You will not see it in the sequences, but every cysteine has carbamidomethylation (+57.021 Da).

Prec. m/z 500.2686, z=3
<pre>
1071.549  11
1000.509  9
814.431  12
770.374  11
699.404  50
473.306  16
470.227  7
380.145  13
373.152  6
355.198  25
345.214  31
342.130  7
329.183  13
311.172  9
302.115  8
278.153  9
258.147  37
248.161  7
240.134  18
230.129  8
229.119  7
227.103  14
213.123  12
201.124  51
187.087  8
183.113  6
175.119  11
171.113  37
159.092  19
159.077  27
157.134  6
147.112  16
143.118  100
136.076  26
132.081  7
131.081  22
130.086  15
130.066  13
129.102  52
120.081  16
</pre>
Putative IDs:
* AVSAVAWDPEKPTK (confident, 99%)
PTMs: none | Precursor mass error: +0.8 ppm | Source protein: Protein transport protein sec31 (sec31, Q4X0M4) | Location: 212-225 | Precursor neutral mass: 1497.784 Da
Matched peaks: 147.11 -> y1, 248.16 -> y2, 345.21 -> y3, 473.31 -> y4, 699.40 -> y6, 814.43 -> y7, 1000.51 -> y8, 1071.55 -> y9, 171.11 -> b2, 258.15 -> b3, 329.18 -> b4, 129.10 -> y1-18, 130.09 -> y1-17, 240.13 -> b3-18, 311.17 -> b4-18, 143.12 -> a2, 131.08 -> int SA-28, 159.08 -> int SA, 227.10 -> int PE, 302.12 -> int WD, 342.13 -> int DPE, 355.20 -> int PEK, 373.15 -> int AWD, 470.23 -> int DPEK, 159.09 -> W immonium

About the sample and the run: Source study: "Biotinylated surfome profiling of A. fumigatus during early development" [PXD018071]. The sample is from Aspergillus fumigatus CEA10. The digest was prepared with trypsin. Acquisition was done on Q Exactive HF.